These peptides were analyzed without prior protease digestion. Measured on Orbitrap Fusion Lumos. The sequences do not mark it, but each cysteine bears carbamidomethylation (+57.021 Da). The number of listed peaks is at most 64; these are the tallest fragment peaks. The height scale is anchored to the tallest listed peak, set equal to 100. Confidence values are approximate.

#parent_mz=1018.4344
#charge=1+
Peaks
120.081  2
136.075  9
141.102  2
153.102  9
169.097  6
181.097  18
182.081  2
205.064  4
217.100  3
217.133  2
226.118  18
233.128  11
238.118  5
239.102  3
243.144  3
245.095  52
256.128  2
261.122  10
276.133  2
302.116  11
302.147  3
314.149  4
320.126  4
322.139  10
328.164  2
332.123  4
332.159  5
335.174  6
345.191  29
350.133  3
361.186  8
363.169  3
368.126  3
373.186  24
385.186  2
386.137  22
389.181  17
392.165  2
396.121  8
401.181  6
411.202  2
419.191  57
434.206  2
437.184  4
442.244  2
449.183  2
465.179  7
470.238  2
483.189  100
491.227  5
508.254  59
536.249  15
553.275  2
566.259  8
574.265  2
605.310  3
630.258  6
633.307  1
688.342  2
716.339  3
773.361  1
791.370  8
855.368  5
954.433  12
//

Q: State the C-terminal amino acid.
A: Tyrosine (Y).

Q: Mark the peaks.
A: y1+ +Y 182.081 | y2+ +G 239.102 | y3+ +M[+15.9949] 386.137 | y4+ +P 483.189 | y5+ +F 630.258 | y8+ +PAG 855.368 | b2+ +YP 261.122 | b3+ +A 332.159 | b4+ +G 389.181 | b5+ +F 536.249 | b6+ +P 633.307 | y3-CH4SO+ 322.139 | y3-H2O+ 368.126 | y4-CH4SO+ 419.191 | y4-H2O+ 465.179 | y5-CH4SO+ 566.259 | y8-CH4SO+ 791.370 | b7-CH4SO+ 716.339 | b8-CH4SO+ 773.361 | a2+ 233.128 | a4+ 361.186 | a5+ 508.254 | a6+ 605.310 | parent-CH4SO+ 954.433 | int. PAG 226.118 | int. AGF 276.133 | int. PM[+15.9949]G 302.116 | int. GFP 302.147 | int. PAGF 373.186 | int. FPM[+15.9949] 392.165 | int. GFPM[+15.9949] 449.183 | int. PAGFP 470.238 | F immonium 120.081 | Y immonium 136.075

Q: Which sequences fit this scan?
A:
  YPAGFPM[+15.9949]GY (confidence 99%)

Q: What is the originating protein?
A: Myelin-associated neurite-outgrowth inhibitor (FAM168B, A1KXE4, Homo sapiens), residues 22 to 30.

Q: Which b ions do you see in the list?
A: b2, b3, b4, b5 and b6.

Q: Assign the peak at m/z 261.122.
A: m/z 261.122, ion b2+, the first 2 residues (YP), charge 1+.